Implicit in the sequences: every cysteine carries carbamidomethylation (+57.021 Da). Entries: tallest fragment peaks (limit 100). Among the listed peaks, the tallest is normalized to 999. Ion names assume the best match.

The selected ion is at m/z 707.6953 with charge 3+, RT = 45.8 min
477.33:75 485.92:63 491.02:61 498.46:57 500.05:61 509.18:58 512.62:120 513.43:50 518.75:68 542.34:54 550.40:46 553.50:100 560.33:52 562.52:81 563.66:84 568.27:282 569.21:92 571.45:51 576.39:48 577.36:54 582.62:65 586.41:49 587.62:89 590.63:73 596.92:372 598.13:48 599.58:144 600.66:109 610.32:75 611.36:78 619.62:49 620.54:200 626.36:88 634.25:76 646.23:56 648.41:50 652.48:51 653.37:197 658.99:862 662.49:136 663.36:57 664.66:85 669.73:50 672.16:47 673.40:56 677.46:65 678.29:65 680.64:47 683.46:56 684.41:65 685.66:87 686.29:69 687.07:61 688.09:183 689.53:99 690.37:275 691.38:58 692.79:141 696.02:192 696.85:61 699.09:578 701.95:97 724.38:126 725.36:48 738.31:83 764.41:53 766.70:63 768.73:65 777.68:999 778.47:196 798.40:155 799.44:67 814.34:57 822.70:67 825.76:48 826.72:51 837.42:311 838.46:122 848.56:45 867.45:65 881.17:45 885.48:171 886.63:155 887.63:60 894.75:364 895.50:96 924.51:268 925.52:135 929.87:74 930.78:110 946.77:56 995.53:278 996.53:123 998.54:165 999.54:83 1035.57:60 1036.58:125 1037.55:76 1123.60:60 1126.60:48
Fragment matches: 568.27 is y5+ | 724.38 is y6+ +R | 837.42 is y7+ +L | 924.51 is y8+ +S | 995.53 is y9+ +A | 1123.60 is y10+ +Q | 562.52 is y10++ | 662.49 is y12++ +SL | 683.46 is b6+ | 798.40 is b7+ +D | 885.48 is b8+ +S | 998.54 is b9+ +L | 1126.60 is b10+ +Q | 599.58 is b11++ +A | 699.09 is b13++ +SL | 777.68 is b14++ +R | 894.75 is b16++ +PH | 596.92 is b16+++ | 658.99 is b18+++ +AD | 867.45 is b8-H2O+ | 690.37 is b13-H2O++ | 701.95 is prec-H2O+++ | 569.21 is y5+ 13C | 725.36 is y6+ 13C | 799.44 is b7+ 13C | 838.46 is y7+ 13C | 925.52 is y8+ 13C | 996.53 is y9+ 13C | 999.54 is b9+ 13C
Call: VLRENADSLQASLRPHADE, probability 0.99
Elemental formula: C88H145N29O32
Calculated mass: 2120.0610 Da
Precursor mass error: +1.4 ppm
Explained intensity: 54%
Bonds covered: 11 of 18
Source protein: Apolipoprotein A-IV (APOA4, P06727)
Neutral mass: 2120.064 Da
Peptide ends: one end was not made by the enzyme
Order not shown by the fragments: V1-A6, P15-H16, A17-D18

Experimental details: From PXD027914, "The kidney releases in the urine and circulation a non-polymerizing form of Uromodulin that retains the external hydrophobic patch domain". Taxonomy: Homo sapiens. Sample conditions: method: Orbitrap Fusion Lumos, trypsin digest, CID. The peptides result from digestion with trypsin. Fragmented by CID. Fragments were measured at unit resolution, so match them within 0.5 m/z.